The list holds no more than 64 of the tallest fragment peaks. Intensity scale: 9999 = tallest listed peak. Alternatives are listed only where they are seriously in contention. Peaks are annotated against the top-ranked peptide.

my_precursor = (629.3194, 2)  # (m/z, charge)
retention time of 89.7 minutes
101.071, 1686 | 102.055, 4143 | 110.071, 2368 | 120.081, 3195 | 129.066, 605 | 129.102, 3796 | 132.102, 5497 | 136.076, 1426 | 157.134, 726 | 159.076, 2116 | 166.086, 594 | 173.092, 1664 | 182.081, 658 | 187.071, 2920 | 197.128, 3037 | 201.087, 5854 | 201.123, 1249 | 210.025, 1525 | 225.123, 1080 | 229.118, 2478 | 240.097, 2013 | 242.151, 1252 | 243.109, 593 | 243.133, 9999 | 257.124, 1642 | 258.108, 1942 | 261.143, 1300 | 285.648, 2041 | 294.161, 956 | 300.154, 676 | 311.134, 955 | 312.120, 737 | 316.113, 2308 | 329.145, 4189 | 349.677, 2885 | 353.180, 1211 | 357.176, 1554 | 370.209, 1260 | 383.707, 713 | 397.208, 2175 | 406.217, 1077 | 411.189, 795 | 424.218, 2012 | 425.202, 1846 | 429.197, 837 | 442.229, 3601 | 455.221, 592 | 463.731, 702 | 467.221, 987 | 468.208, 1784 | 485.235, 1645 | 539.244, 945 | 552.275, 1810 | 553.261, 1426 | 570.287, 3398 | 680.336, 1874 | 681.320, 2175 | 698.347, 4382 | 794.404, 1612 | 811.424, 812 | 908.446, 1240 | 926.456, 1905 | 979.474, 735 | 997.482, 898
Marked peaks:
| m/z | ion |
|---|---|
| 132.10 | y1 |
| 261.14 | y2 |
| 258.11 | b2 |
| 329.15 | b3 |
| 442.23 | b4 |
| 570.29 | b5 |
| 698.35 | b6 |
| 811.42 | b7 |
| 926.46 | b8 |
| 243.13 | y2-H2O |
| 429.20 | y4-H2O |
| 240.10 | b2-H2O |
| 311.13 | b3-H2O |
| 312.12 | b3-NH3 |
| 424.22 | b4-H2O |
| 425.20 | b4-NH3 |
| 552.28 | b5-H2O |
| 553.26 | b5-NH3 |
| 680.34 | b6-H2O |
| 681.32 | b6-NH3 |
| 794.40 | b7-NH3 |
| 908.45 | b8-H2O |
| 979.47 | b9-H2O |
| 101.07 | a1 |
| 159.08 | internal DA-CO |
| 173.09 | internal EA-CO |
| 187.07 | internal DA |
| 201.09 | internal EA |
| 201.12 | internal LD-CO |
| 229.12 | internal LD |
| 242.15 | internal IQ |
| 257.12 | internal QQ |
| 300.15 | internal LDA |
| 316.11 | internal DAE |
| 357.18 | internal QLD |
| 370.21 | internal IQQ |
| 485.24 | internal QQLD |
| 102.06 | Imm-E |
Suggested sequence: QEAIQQLDAEL
Match probability: 99%
PTMs: none | Molecular formula: C53H88N14O21 | Theoretical neutral mass: 1256.6248 Da | Error: -0.5 ppm | Bonds covered: 9 of 10 | Protein: Neurofilament heavy polypeptide (NEFH, P12036) | Protein's organism: Homo sapiens | Measured neutral mass: 1256.624 Da | Residues whose order the peaks leave open: Q1-E2

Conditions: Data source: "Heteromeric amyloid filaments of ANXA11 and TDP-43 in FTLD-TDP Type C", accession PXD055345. The sample was taken from Homo sapiens. Sample conditions: material: prefrontal cortex, sarkosyl-insoluble filament extract; clinical group: FTLD-TDP type C; extract: sarkosyl-insoluble, chymotrypsin digest; fraction: 1. The proteins had been digested by chymotrypsin. Instrument: Q Exactive Plus; fragmentation: HCD.